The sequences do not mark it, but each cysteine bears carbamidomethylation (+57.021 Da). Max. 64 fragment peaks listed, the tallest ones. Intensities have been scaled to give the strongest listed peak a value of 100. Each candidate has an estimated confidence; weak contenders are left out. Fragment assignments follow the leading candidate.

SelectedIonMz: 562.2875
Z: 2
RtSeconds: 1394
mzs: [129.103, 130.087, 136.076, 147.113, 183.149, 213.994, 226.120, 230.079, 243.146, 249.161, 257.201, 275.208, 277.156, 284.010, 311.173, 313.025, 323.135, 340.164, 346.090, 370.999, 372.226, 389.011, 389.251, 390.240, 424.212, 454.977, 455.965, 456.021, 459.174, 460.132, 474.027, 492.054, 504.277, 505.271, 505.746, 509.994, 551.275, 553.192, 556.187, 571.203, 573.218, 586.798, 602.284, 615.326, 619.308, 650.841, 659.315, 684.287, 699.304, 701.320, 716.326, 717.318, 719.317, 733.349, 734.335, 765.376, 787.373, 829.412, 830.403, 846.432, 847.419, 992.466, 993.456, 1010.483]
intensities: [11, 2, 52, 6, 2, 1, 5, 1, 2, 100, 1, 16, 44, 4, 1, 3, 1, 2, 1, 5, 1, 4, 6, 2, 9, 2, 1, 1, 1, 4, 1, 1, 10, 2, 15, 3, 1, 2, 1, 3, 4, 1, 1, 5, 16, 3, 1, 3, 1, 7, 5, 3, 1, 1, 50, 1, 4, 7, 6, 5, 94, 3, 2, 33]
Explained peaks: y1 +K 147.11 | y2 +K 275.21 | y3 +N 389.25 | y4 +N[Deamidated] 504.28 | y5 +D 619.31 | y6 +D 734.34 | y7 +I 847.42 | y7²⁺ 424.21 | y8 +Y 1010.48 | y8²⁺ 505.75 | b2 +IY 277.16 | b3 +I 390.24 | b4 +D 505.27 | y1-H2O 129.10 | y1-NH3 130.09 | y2-H2O 257.20 | y6-H2O 716.33 | y7-H2O 829.41 | y8-H2O 992.47 | y8-NH3 993.46 | b3-H2O 372.23 | b5-H2O 602.28 | b6-H2O 717.32 | a2 249.16 | int N[Deamidated]N 230.08 | int NK 243.15 | int DDN[Deamidated] 346.09 | int IDDN[Deamidated] 459.17 | int DDN[Deamidated]N 460.13 | Imm-Y 136.08
Putative peptide: IYIDDN[Deamidated]NKK
Confidence: fair
Other candidates: IYIDDNN[Deamidated]KK, speculative
Localization is not certain.

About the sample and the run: Taxonomy: Homo sapiens. The proteins underwent trypsin digestion. The experiment used HCD for fragmentation.